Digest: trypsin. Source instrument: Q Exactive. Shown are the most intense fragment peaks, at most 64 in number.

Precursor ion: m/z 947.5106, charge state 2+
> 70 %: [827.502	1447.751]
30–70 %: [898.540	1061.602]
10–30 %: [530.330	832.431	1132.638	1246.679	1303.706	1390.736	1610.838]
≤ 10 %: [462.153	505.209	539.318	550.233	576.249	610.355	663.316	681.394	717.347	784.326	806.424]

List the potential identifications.
AVLYGSGNAYAPSLGLAAAK, confident, 99%

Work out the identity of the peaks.
mz,ion
827.502,y9
1447.751,y16
898.540,y10
1061.602,y11
1132.638,y12
1303.706,y14
1390.736,y15
1610.838,y17
1246.679,y13
530.330,y6
539.318,int PSLGLA

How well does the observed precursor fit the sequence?
The calculated value is m/z 947.5071, and the resulting error is +3.7 ppm.

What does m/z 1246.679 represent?
At m/z 1246.679 the ion is y13, which denotes the last 13 residues (NAYAPSLGLAAAK), charge 1+.